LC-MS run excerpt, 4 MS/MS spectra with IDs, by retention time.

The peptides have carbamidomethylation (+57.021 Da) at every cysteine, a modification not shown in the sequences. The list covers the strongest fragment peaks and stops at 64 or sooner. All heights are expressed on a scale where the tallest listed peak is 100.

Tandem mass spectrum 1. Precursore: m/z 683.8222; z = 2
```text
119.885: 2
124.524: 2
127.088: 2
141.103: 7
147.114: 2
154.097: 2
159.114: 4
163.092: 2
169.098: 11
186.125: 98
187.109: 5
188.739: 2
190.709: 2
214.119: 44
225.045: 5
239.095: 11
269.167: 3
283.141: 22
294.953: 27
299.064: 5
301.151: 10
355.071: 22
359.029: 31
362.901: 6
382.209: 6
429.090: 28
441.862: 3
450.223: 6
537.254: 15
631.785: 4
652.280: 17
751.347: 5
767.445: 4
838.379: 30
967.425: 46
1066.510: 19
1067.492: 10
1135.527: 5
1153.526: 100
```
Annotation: 147.114: y1 | 450.223: y4 | 537.254: y5 | 652.280: y6 | 751.347: y7 | 838.379: y8 | 967.425: y9 | 1153.526: y11 | 214.119: b2 | 301.151: b3 | 1135.527: y11-H2O | 283.141: b3-H2O | 382.209: b4-H2O | 186.125: a2 | 159.114: int VS-CO | 169.098: int VS-H2O | 187.109: int VS
Top candidate: NVSVESVDSSSEK
Est. probability: 0.99
Also possible: none
Source protein: Rho GTPase-activating protein 29 (ARHGAP29, Q52LW3) | Position in protein: 174-186 | Precursor neutral mass: 1365.630 Da

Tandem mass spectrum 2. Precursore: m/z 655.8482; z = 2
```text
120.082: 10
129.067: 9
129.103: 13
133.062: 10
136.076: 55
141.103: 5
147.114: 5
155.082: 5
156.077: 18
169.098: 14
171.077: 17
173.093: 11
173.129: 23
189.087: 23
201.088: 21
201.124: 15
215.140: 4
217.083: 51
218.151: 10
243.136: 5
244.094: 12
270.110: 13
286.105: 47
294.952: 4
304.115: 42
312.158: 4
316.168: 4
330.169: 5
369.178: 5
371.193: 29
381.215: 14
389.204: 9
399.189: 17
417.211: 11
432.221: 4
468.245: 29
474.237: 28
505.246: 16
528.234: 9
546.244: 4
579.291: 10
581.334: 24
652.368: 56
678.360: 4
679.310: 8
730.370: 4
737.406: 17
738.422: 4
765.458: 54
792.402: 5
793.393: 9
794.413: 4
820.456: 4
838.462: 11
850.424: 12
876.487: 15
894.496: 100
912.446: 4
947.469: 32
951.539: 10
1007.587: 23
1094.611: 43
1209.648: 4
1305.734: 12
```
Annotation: 147.114: y1 | 218.151: y2 | 381.215: y3 | 468.245: y4 | 581.334: y5 | 652.368: y6 | 765.458: y7 | 894.496: y8 | 1007.587: y9 | 1094.611: y10 | 1209.648: y11 | 217.083: b2 | 304.115: b3 | 546.244: b5 | 730.370: b7 | 129.103: y1-H2O | 201.124: y2-NH3 | 876.487: y8-H2O | 286.105: b3-H2O | 399.189: b4-H2O | 528.234: b5-H2O | 189.087: a2 | 215.140: int IE-CO | 243.136: int IE | 312.158: int SIE-H2O | 330.169: int SIE | 136.076: imm Y
Top candidate: TDSIELALSYAK
Est. probability: 0.99
Also possible: none
Source protein: Rho GTPase-activating protein 29 (ARHGAP29, Q52LW3) | Position in protein: 202-213 | Precursor neutral mass: 1309.682 Da

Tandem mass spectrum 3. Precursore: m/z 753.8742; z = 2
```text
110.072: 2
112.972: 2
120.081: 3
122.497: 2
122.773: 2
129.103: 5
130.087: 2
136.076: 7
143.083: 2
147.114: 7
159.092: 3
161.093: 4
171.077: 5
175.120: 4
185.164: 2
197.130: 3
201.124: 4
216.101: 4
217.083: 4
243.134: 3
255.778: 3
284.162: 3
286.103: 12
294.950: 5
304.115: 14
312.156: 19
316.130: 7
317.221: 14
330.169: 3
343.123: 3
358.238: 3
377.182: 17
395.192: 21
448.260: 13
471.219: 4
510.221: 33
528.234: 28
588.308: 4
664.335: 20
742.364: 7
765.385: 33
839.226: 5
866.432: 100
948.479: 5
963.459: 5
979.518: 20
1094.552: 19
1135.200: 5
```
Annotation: 147.114: y1 | 317.221: y3 | 448.260: y4 | 664.335: y6 | 765.385: y7 | 866.432: y8 | 979.518: y9 | 1094.552: y10 | 312.156: b3 | 528.234: b5 | 742.364: b7 | 129.103: y1-H2O | 130.087: y1-NH3 | 395.192: b4-H2O | 510.221: b5-H2O | 197.130: a2 | 284.162: a3 | 201.124: int LS | 217.083: int TD | 286.103: int STD-H2O | 304.115: int STD | 330.169: int TDI
Top candidate: (pyro)-QLSTDITTSEMGLK
Est. probability: 0.99
Also possible: none
Source protein: Rho GTPase-activating protein 29 (ARHGAP29, Q52LW3) | Position in protein: 19-32 | Precursor neutral mass: 1505.734 Da

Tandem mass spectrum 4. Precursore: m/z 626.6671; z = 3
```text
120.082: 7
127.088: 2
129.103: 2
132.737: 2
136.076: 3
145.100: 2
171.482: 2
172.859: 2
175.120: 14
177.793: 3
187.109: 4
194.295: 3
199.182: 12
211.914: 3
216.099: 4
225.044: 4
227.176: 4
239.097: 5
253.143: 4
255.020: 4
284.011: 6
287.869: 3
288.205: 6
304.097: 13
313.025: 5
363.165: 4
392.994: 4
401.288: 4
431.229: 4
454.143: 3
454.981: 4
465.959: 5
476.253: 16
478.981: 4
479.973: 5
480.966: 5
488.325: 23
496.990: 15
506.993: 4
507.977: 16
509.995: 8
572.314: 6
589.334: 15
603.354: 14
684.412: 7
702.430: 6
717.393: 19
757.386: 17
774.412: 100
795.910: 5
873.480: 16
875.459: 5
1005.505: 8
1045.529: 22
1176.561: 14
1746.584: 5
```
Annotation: 175.120: y1 | 288.205: y2 | 401.288: y3 | 488.325: y4 | 603.354: y5 | 717.393: y6 | 774.412: y7 | 873.480: y8 | 1045.529: y10 | 1176.561: y11 | 227.176: b2 | 589.334: b5 | 702.430: b6 | 1005.505: b9 | 757.386: y7-NH3 | 572.314: b5-NH3 | 684.412: b6-H2O | 199.182: a2 | 216.099: int TN | 304.097: int MGD | 363.165: int TNF | 476.253: int LTNF | 120.082: imm F
Top candidate: ILTNFLMGDVGNDSLLR
Est. probability: 0.99
Also possible: none
Source protein: Rho GTPase-activating protein 29 (ARHGAP29, Q52LW3) | Position in protein: 146-162 | Precursor neutral mass: 1876.979 Da

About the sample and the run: The sample was sourced from Homo sapiens. Fragmentation = HCD.